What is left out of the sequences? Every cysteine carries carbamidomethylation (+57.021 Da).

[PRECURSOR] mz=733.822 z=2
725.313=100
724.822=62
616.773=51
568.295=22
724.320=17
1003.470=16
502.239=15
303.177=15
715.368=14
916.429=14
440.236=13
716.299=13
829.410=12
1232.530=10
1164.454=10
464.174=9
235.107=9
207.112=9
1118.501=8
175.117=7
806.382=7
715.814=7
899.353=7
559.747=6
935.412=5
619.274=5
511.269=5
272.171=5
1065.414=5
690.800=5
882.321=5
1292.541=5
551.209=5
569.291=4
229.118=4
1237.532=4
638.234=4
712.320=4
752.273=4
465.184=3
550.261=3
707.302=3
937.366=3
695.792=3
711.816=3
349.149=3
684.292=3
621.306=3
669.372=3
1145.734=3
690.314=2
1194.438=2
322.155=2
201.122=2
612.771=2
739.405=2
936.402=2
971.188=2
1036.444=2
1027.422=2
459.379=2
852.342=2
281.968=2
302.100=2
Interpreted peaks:
725.313: precursor-17^2
724.822: precursor-18^2
616.773: y11^2
568.295: y5
1003.470: y9
502.239: y9^2
303.177: y2
715.368: y6
916.429: y8
440.236: y3
829.410: y7
1232.530: y11
1164.454: b11
464.174: b4
235.107: b2
207.112: a2
1118.501: y10
175.117: y1
899.353: b8
559.747: y10^2
511.269: y4
882.321: b8-17
1292.541: b12
551.209: b5
638.234: b6
752.273: b7
349.149: b3
690.314: y12^2
1027.422: b10
First choice: SFNDSSNFGAHQR, confident, 99%
PTMs: none
Explained intensity: 76%
Bond coverage: 12 of 12
Residues the ladder does not order: none

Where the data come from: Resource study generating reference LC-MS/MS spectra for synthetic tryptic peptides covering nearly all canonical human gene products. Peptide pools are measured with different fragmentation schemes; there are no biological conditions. Experimental condition: run type: standard. Ion dissociation was performed by HCD. Source: synthetic peptides.